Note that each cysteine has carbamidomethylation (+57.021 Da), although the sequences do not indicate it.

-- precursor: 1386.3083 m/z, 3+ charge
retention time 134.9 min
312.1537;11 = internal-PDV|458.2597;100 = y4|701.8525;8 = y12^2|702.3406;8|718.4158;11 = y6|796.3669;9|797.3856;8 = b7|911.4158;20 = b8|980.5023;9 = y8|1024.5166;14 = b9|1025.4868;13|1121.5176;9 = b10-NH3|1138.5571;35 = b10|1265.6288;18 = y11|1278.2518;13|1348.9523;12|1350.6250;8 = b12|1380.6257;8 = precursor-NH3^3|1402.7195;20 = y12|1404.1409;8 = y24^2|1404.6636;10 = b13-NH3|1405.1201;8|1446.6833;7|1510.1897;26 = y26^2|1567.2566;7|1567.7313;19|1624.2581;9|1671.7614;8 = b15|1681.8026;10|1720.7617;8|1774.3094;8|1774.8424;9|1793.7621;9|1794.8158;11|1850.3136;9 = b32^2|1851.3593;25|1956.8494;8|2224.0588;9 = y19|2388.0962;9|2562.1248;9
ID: IPDPSTWNLNPDASYVYFCANETVHGVEFDFIPDVK
Confidence in the match: 90%
Other candidates: -
Elemental formula: C191H270N44O59S
Calculated mass: 4155.9200 Da
Error: -4.1 ppm
Explained intensity: 62%
Bonds covered: 12 of 35
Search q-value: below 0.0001
Neutral mass: 4155.903 Da

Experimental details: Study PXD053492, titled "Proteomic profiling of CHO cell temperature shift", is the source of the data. The biological material was derived from Cricetulus griseus. Peptides were generated by digestion with trypsin. Recorded with HCD fragmentation (instrument: Orbitrap Eclipse).